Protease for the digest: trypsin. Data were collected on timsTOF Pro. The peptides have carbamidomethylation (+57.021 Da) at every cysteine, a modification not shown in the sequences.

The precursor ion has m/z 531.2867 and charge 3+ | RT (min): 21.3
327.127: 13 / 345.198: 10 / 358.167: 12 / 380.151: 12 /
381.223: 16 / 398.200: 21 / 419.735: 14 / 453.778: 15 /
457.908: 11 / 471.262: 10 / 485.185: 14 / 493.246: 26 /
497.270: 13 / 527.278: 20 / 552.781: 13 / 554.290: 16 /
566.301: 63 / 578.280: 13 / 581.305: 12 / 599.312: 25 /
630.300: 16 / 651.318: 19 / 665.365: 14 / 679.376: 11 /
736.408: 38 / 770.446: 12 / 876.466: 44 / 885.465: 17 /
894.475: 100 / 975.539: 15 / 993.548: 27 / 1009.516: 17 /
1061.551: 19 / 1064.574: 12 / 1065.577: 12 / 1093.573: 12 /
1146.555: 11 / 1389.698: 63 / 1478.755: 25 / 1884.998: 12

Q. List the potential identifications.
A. LAQGGTAVGTGINAHPK (confidence 0.99)

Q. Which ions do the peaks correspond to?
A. 381.22 is y(3) | 566.30 is y(5) | 679.38 is y(6) | 736.41 is y(7) | 894.48 is y(9) | 993.55 is y(10) | 497.27 is y(10) 2+ | 1064.57 is y(11) | 1478.76 is y(16) | 599.31 is b(7) | 876.47 is y(9)-H2O | 975.54 is y(10)-H2O | 1389.70 is y(15)-H2O | 581.31 is b(7)-H2O | 1009.52 is b(12)-NH3 | 1065.58 is y(11) M+1

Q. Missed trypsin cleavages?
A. Zero.

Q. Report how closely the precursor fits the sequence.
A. Since the calculated m/z is 531.2899, the error works out to -6.0 ppm.

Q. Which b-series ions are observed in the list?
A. b7.

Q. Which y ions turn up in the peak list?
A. y3, y5, y6, y7, y9, y10, y11 and y16.